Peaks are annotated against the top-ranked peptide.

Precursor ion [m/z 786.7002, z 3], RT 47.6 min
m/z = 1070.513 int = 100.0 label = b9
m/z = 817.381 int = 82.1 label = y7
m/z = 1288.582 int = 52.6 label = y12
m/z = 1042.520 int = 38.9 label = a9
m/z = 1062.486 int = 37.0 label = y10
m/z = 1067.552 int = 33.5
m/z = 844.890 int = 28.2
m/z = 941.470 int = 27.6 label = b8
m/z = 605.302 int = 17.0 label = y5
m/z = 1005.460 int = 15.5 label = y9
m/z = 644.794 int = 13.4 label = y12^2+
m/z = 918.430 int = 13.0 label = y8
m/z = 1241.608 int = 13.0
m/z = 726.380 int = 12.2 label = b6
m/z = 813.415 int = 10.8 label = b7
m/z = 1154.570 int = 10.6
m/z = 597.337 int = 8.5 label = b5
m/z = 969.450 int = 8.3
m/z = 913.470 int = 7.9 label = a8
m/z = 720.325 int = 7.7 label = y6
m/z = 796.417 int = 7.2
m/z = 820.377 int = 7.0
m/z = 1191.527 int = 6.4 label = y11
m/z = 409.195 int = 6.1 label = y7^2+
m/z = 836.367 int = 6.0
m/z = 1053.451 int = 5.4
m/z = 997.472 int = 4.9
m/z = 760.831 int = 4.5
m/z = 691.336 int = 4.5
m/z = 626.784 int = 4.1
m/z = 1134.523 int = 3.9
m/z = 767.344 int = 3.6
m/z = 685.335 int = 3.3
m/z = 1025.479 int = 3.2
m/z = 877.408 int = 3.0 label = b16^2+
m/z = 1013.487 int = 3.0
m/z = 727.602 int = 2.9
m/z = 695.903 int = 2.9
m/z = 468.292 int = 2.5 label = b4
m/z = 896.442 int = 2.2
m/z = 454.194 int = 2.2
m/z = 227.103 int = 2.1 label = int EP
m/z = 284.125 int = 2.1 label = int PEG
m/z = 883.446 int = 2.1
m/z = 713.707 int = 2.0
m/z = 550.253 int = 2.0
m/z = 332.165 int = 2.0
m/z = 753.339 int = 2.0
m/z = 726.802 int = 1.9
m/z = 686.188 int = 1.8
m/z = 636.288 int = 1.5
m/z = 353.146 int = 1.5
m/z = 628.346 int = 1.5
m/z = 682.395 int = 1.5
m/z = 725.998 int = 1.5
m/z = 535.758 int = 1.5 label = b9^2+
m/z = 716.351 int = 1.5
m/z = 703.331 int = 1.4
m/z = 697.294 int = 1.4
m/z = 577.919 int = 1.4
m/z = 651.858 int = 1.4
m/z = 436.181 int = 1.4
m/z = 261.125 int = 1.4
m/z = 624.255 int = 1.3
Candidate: RTPLEESQEPEGSTPDSQQSR
Probability correct: 99%
Next best: nothing close
Formula: C94H152N30O41
Mass error: +2.4 ppm
Explained intensity: 70%
Bonds covered: 13 of 20
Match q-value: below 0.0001
From protein: Micronemal protein 6 (MIC6, Q9XYH7)
Position in protein: 244-264
Residues the ladder does not order: R1-L4, S17-R21

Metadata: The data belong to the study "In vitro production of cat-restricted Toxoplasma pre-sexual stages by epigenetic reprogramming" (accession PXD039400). Species in the dataset: Homo sapiens and Toxoplasma gondii RH. The study tests whether the transcription factors AP2XII-1 and AP2XI-2 repress merozoite genes in Toxoplasma tachyzoites. Human fibroblasts were infected with an RH strain in which both factors carry auxin-inducible degrons. The cells were treated with indole-3-acetic acid for 24, 32 or 48 h or mock-treated, and whole-proteome changes were measured in three biological replicates per condition. Sample details: strain: RH AP2XII-1 mAID / AP2XI-2 mAID; material: infected human foreskin fibroblast cells; genotype: AP2XII-1 and AP2XI-2 conditional double knockdown (auxin-inducible degron); treatment: indole-3-acetic acid (AP2 depletion); time: 48 h; medium: DMEM with 10% fetal bovine serum. Proteins were cut into peptides with trypsin. Data were collected on Q Exactive HF.